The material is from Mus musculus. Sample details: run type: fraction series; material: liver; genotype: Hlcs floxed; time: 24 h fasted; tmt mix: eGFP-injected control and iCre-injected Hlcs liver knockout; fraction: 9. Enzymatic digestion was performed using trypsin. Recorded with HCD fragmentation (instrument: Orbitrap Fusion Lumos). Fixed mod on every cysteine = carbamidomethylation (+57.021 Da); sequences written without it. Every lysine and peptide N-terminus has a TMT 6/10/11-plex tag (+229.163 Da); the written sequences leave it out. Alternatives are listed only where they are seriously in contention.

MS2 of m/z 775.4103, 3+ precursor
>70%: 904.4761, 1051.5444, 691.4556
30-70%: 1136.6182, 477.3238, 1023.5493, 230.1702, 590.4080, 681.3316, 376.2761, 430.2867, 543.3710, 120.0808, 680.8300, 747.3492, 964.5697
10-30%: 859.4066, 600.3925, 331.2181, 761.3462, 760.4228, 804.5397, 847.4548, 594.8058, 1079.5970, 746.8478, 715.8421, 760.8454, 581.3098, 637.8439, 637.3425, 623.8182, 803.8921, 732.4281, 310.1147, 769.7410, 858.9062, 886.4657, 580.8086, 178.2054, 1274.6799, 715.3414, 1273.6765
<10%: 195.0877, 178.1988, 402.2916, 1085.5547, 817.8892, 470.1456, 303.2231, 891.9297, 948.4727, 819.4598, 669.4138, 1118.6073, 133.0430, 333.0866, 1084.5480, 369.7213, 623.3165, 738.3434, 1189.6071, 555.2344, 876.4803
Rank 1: TVIGCSGFHGDCLTLTK (0.99)
Modified residues: only the fixed ones; Molecular formula: C95[13C]8H168N24[15N]2O30S2; Monoisotopic mass: 2323.2070 Da; Error: +0.9 ppm; Explained intensity: 83%; Bonds covered: 16 of 16; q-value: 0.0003; Stretches of unproven order: none
Peaks accounted for: y(1) +K = 376.28 | y(2) +T = 477.32 | y(3) +L = 590.41 | y(4) +T = 691.46 | y(5) +L = 804.54 | y(6) +C = 964.57 | y(7) +D = 1079.60 | y(8) +G = 1136.62 | y(9) +H = 1273.68 | y(9)++ = 637.34 | b(1) +T = 331.22 | b(2) +V = 430.29 | b(3) +I = 543.37 | b(4) +G = 600.39 | b(5) +C = 760.42 | b(6) +S = 847.45 | b(7) +G = 904.48 | b(8) +F = 1051.54 | b(9)++ +H = 594.81 | b(10)++ +G = 623.32 | b(11)++ +D = 680.83 | b(12)++ +C = 760.85 | y(8)-H2O = 1118.61 | b(7)-H2O = 886.47 | b(14)-H2O++ = 858.91 | a(1) = 303.22 | a(2) = 402.29 | a(5) = 732.43 | a(6) = 819.46 | a(7) = 876.48 | a(8) = 1023.55 | prec-NH3+++ = 769.74 | internal HG = 195.09 | internal HGD = 310.11 | internal GDC = 333.09 | internal HGDC = 470.15 | imm F = 120.08 | imm C(cam) = 133.04 | intact tag = 230.17 | y(9)++ 13C = 637.84 | b(11)++ 13C = 681.33 | b(12)++ 13C = 761.35 | y(9) 13C = 1274.68